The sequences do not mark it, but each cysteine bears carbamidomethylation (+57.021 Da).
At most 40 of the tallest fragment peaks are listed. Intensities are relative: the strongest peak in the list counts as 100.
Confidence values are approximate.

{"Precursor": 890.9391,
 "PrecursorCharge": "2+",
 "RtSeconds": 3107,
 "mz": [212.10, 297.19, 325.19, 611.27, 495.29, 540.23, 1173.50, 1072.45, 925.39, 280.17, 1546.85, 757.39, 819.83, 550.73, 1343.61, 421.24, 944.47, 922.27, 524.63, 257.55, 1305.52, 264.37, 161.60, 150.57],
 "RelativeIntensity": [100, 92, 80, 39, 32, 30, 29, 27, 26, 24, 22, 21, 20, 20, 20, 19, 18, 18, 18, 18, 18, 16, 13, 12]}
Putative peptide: [Delta:H(2)C(2)]-QGLLGLTFANEADYDK - good, 90%
Modified residues: an acetaldehyde adduct on the N-terminus; Monoisotopic mass: 1779.8679 Da; Error: -2.4 ppm; Share of listed intensity explained: 67%; Bond coverage: 9 of 15; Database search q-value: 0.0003; Protein: Aconitate hydratase A (Fjoh_1952, A5FII8); Protein positions: 687-702
Assigned peaks:
540.23: y4
611.27: y5
925.39: y8
1072.45: y9
1173.50: y10
1343.61: y12
212.10: b2
325.19: b3
495.29: b5
421.24: b4-NH3
297.19: a3

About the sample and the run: Source organism: Flavobacterium johnsoniae UW101. Recorded for this sample: strain: UW101; extract: SDS-PAGE gel bands, trypsin digest. Proteins were subjected to digestion with trypsin. The mass spectrometer used for acquisition was Orbitrap Fusion Lumos.